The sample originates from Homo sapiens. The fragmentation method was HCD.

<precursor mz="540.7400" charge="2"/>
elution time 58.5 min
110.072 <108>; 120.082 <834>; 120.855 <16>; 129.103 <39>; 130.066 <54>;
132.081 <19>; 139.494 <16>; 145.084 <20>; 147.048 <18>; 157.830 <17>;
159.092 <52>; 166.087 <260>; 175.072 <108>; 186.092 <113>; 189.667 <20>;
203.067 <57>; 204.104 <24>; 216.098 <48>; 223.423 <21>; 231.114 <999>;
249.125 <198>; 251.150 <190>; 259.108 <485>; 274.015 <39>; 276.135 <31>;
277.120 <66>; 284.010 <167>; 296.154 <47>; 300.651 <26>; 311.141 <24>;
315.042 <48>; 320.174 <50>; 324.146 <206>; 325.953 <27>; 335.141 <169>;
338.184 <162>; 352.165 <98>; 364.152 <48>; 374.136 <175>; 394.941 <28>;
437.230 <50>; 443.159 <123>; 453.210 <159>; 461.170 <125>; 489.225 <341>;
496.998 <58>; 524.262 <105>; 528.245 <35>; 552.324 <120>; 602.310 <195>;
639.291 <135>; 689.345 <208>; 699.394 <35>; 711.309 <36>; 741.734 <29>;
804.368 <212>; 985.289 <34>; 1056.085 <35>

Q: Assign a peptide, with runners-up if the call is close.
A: EFDSLHWF 0.90

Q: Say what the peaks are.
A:
- y1, 166.087
- y2, 352.165
- y3, 489.225
- y4, 602.310
- y5, 689.345
- y6, 804.368
- b2, 277.120
- b2-H2O, 259.108
- b3-H2O, 374.136
- b4-H2O, 461.170
- b6-H2O, 711.309
- a2, 249.125
- a3, 364.152
- internal DS-CO, 175.072
- internal DS, 203.067
- internal LH, 251.150
- internal HW-CO, 296.154
- internal SLH-H2O, 320.174
- internal HW, 324.146
- internal SLH, 338.184
- internal LHW, 437.230
- internal DSLH, 453.210
- internal SLHW, 524.262
- H immonium, 110.072
- F immonium, 120.082
- W immonium, 159.092

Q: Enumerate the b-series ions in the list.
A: b2.

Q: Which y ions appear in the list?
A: y1, y2, y3, y4, y5 and y6.